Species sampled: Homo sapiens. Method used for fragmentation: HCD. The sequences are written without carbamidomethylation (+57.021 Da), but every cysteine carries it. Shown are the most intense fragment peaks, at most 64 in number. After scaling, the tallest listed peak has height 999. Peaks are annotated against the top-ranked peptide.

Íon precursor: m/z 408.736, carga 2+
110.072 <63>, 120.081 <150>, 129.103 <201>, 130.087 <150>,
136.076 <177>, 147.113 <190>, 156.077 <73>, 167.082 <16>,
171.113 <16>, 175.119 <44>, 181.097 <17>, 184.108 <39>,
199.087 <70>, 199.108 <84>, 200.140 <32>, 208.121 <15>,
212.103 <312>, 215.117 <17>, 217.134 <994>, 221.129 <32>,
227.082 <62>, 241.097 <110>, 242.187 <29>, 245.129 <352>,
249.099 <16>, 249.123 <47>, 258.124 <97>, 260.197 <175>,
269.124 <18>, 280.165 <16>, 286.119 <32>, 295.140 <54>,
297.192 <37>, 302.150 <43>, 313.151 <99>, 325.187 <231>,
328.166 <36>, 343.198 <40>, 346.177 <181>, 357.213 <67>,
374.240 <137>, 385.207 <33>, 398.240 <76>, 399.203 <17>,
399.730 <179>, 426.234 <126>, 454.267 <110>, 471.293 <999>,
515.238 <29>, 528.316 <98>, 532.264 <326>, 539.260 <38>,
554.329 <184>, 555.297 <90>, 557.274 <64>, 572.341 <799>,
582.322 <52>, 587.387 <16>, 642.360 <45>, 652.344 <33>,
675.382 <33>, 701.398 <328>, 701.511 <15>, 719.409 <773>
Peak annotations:
mz,ion
147.113,y1
260.197,y2
374.240,y3
471.293,y4
572.341,y5
719.409,y6
245.129,b2
346.177,b3
557.274,b5
129.103,y1-H2O
130.087,y1-NH3
242.187,y2-H2O
357.213,y3-NH3
454.267,y4-NH3
554.329,y5-H2O
701.398,y6-H2O
328.166,b3-H2O
539.260,b5-H2O
652.344,b6-H2O
217.134,a2
399.730,precursor-H2O^2
171.113,internal TP-CO
181.097,internal TP-H2O
184.108,internal PN-CO
199.108,internal TP
212.103,internal PN
221.129,internal FT-CO
249.123,internal FT
295.140,internal TPN-H2O
313.151,internal TPN
325.187,internal PNL
426.234,internal TPNL
120.081,imm. F
Ranking:
  PFTPNLK (prob. 99%)
Modified residues: none
Formula: C39H61N9O10
Backbone bonds with an ion: 6 of 6
Protein's organism: Homo sapiens
Precursor neutral mass: 815.457 Da
Residues the ladder does not order: none